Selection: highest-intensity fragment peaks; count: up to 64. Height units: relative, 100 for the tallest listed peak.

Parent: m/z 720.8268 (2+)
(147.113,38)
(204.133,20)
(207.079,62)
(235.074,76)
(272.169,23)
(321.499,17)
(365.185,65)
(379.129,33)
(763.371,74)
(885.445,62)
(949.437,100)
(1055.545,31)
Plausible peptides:
1. M[Oxidation]SSGIDAANNVAM[Oxidation]K [0.90]
Mods: oxidation on M1 and oxidation on M13
Formula: C56H97N17O23S2
Monoisotopic mass: 1439.6385 Da
Precursor error: +0.4 ppm
Explained intensity: 90%
Protein: Coatomer subunit gamma (CHLRE_06g310750v5, A0A2K3DRN1)
Residues: 865-878
Organism: Chlamydomonas reinhardtii
Order taken from the database: M1-S2, S3-G4, D6-A7, A8-V11, A12-M13
What each peak is: y1 at 147.113, a2 at 207.079, b2 at 235.074, y3 at 365.185, b4 at 379.129, y7 at 763.371, y9-CH4SO at 885.445, y9 at 949.437, y11-CH4SO at 1055.545

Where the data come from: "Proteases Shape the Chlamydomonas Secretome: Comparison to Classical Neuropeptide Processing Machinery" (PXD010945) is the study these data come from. Sample organism: Chlamydomonas reinhardtii. Experimental condition: material: soluble secretome of mating gametes; extract: SDS-PAGE gel slice, tryptic digest. For digestion, trypsin was used. Analysis was carried out on Orbitrap Fusion.